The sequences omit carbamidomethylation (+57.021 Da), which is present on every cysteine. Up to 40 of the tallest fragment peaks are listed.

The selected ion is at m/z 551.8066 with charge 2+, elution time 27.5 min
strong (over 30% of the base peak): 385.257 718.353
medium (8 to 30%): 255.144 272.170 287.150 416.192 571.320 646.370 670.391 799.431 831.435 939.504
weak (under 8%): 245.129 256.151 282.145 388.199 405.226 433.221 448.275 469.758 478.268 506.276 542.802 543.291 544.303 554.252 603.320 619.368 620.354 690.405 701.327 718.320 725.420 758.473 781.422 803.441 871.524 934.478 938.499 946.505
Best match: FREVADIPR
How sure: 99%
Mods: none
Formula: C49H79N15O14
Theoretical neutral mass: 1101.5931 Da
Precursor error: +5.0 ppm
Intensity explained: 79%
Observed mass: 1101.599 Da
Residues the ladder does not order: P8-R9
Explained peaks: b6 (718.353); y3 (385.257); y7 (799.431); y6 (670.391); y5 (571.320); b7 (831.435); b3-NH3 (416.192); b2-NH3 (287.150); y2-NH3 (255.144); y2 (272.170); y8-NH3 (938.499); precursor-NH3++ (543.291); precursor-H2O++ (542.802); y8-NH3++ (469.758); b3 (433.221); b5 (603.320); a7 (803.441); y8++ (478.268); y7-H2O (781.422); b6-NH3 (701.327); a3 (405.226)

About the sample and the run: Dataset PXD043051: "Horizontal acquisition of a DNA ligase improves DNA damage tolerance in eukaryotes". Origin (species): Adineta vaga. Sample details: material: whole animal soluble protein extract. The peptides result from digestion with trypsin. Acquisition was done on timsTOF Pro.